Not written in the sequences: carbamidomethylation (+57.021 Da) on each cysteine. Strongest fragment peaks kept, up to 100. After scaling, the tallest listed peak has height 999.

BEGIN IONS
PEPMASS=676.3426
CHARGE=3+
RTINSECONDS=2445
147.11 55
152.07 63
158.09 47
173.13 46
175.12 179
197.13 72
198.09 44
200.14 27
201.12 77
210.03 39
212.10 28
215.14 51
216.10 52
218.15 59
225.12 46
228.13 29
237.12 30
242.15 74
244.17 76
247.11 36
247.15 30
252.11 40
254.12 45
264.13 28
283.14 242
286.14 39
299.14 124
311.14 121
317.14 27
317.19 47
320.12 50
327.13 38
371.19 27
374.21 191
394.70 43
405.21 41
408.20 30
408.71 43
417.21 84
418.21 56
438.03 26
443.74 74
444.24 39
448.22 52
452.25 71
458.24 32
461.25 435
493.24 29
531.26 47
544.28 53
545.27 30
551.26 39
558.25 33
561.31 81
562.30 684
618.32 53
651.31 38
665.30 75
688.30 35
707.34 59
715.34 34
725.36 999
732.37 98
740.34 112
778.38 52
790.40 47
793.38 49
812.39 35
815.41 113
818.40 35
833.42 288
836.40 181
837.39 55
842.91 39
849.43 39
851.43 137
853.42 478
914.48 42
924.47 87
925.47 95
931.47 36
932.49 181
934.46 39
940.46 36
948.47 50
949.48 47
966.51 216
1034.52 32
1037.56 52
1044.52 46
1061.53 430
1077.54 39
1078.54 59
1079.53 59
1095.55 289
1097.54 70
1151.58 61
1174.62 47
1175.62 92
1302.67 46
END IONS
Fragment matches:
* 158.09 = y1-NH3
* 173.13 = internal-TV-CO
* 175.12 = y1
* 201.12 = internal-TV
* 216.10 = b4-NH3++
* 242.15 = internal-LQ
* 286.14 = internal-GDI
* 317.14 = internal-TSGA
* 317.19 = y3
* 320.12 = internal-FGD
* 371.19 = internal-ELQ
* 374.21 = y4
* 405.21 = internal-LQY
* 417.21 = b8++
* 418.21 = y8-H2O++
* 448.22 = b4
* 458.24 = b9-NH3++
* 461.25 = y5
* 531.26 = b10++
* 544.28 = b5-NH3
* 545.27 = y6-NH3
* 561.31 = b5
* 562.30 = y6
* 618.32 = b6
* 707.34 = y7-H2O
* 715.34 = b7-NH3
* 725.36 = y7
* 732.37 = b7
* 790.40 = y15++
* 815.41 = b8-H2O
* 818.40 = b15-H2O++
* 833.42 = b8
* 836.40 = y8-NH3
* 853.42 = y8
* 914.48 = b9-H2O
* 932.49 = b9
* 949.48 = y9-NH3
* 966.51 = y9
* 1044.52 = b10-NH3
* 1061.53 = b10
* 1077.54 = y10-H2O
* 1095.55 = y10
* 1174.62 = b11
* 1302.67 = b12
Putative peptide: KFGDIGNTVELQYTSGAAR, confident
PTMs: none; Share of listed intensity explained: 66%; Cleavages seen: 14 of 18; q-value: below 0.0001; Neutral mass: 2026.006 Da

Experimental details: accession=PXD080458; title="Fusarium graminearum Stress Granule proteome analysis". Biological source: Fusarium graminearum. Conditions of this sample: extract: stress granule-enriched fraction. The protease here was trypsin. The measurements were made on Q Exactive.